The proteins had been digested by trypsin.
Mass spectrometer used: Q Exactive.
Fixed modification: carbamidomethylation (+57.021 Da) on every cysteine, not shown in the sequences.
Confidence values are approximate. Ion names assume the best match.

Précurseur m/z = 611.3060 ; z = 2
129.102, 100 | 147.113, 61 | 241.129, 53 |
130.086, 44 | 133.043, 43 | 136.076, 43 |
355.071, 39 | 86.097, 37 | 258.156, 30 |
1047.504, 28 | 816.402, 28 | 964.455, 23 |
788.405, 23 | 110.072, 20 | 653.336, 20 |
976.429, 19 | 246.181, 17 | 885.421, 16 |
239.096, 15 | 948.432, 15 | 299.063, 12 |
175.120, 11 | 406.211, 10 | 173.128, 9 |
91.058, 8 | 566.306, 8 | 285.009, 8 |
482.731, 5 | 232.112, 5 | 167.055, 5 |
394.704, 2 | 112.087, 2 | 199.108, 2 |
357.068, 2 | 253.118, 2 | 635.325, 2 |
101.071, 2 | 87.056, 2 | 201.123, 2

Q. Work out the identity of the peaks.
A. y1+ (147.113), y2+ (246.181), y3+ (406.211), y8+ (964.455), y8++ (482.731), b2+ (258.156), b5+ (566.306), b6+ (653.336), b7+ (816.402), b8+ (976.429), y1-H2O+ (129.102), y1-NH3+ (130.086), b2-NH3+ (241.129), b6-H2O+ (635.325), a7+ (788.405), a8+ (948.432), Imm-N (87.056), Imm-R-NH3 (112.087), Imm-C(cam) (133.043), Imm-Y (136.076)

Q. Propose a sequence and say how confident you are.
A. TRPPNSYCVK (confidence 99%)

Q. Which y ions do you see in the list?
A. y1, y2, y3 and y8.